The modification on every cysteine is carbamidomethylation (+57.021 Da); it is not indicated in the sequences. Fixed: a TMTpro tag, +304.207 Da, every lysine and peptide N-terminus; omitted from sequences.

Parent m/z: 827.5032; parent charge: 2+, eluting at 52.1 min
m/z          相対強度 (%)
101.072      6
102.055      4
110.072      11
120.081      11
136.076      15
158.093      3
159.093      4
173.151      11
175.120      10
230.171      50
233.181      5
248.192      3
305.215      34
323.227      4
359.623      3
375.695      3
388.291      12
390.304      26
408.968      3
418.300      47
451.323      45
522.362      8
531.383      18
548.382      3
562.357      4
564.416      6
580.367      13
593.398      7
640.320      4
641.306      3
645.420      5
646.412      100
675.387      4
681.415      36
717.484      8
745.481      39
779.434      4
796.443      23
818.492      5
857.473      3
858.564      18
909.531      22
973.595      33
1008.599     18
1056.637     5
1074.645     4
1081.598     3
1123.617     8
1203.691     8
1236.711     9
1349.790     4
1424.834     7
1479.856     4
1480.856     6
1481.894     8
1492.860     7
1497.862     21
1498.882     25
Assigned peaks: 451.323 y1 | 580.367 y2 | 681.415 y3 | 796.443 y4 | 909.531 y5 | 1008.599 y6 | 1123.617 y7 | 1236.711 y8 | 418.300 b1 | 531.383 b2 | 646.412 b3 | 745.481 b4 | 858.564 b5 | 973.595 b6 | 1074.645 b7 | 1203.691 b8 | 562.357 y2-H2O | 1056.637 b7-H2O | 390.304 a1 | 717.484 a4 | 818.492 precursor-H2O(2+) | 102.055 E immonium | 305.215 intact tag
Candidate: LLDVLDTEK - very high
PTMs: only the fixed ones | Formula: C62[13C]14H130N12[15N]4O23 | Mass error: +4.4 ppm | Matched intensity: 65% | Bonds covered: 8 of 8 | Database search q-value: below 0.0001 | Protein match: Coiled-coil domain-containing protein 91 (Ccdc91, Q9D8L5) | Protein's organism: Mus musculus | Residues whose order the peaks leave open: none

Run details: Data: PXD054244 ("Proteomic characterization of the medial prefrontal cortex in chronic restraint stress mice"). organism=Mus musculus. Recorded for this sample: material: medial prefrontal cortex. Peptides were generated by digestion with trypsin. MS instrument: Orbitrap Fusion Lumos.